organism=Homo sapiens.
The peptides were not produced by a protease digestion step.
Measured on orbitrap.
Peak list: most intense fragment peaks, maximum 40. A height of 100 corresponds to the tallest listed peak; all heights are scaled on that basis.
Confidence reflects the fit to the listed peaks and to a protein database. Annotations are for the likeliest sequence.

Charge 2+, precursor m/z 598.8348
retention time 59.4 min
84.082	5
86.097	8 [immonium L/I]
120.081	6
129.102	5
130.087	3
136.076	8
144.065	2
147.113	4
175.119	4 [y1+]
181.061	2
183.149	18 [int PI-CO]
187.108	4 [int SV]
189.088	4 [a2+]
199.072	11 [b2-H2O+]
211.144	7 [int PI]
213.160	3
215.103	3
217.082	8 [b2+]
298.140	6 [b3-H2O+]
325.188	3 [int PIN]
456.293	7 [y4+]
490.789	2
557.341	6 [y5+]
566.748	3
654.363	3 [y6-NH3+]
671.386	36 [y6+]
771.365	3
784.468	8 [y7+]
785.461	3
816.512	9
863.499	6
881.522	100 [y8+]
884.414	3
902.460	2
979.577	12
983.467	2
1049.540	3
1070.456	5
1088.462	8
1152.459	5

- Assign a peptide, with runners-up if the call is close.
  ESVPINTPLAR
Estimated probability: 0.99

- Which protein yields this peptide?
  Protocadherin Fat 2 (FAT2, Q9NYQ8), residues 726 to 736.

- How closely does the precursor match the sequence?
  We calculate m/z 598.8353, so the error is -0.9 ppm.

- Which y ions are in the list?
  y1, y4, y5, y6, y7 and y8.